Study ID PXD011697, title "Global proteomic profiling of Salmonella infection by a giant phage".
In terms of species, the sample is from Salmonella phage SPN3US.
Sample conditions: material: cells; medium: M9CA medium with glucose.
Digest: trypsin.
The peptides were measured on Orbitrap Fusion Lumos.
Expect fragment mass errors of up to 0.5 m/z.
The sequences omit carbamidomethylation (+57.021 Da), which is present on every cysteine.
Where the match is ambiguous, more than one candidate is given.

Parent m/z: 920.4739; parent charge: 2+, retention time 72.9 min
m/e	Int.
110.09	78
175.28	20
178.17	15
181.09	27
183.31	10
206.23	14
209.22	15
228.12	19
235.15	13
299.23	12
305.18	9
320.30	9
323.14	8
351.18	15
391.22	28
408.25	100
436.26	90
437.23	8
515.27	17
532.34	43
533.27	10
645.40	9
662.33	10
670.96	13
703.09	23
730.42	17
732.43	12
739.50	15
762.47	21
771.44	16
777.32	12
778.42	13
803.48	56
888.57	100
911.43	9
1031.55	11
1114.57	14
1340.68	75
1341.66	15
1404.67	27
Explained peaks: 175.28: y1 +R, 532.34: y4 +PLF, 645.40: y5 +I, 732.43: y6 +S, 803.48: y7 +A, 1031.55: y9 +LD, 1404.67: y12 +PEM[+15.9949], 703.09: y12++, 771.44: y13++ +H, 228.12: b2 +LN, 299.23: b3 +A, 436.26: b4 +H, 533.27: b5 +P, 662.33: b6 +E, 305.18: y2-NH3, 762.47: y13-H2O++, 408.25: a4, 515.27: b5-H2O or y4-NH3, 911.43: precursor-H2O++, 110.09: H immonium, 437.23: b4 isotope
Rank 1: LNAHPEM[+15.9949]LDASIPLFR
Estimated probability: 99%
Mods: oxidation on M7
Elemental formula: C82H130N22O24S
Monoisotopic mass: 1838.9349 Da
Precursor mass error: -0.9 ppm
Share of listed intensity explained: 58%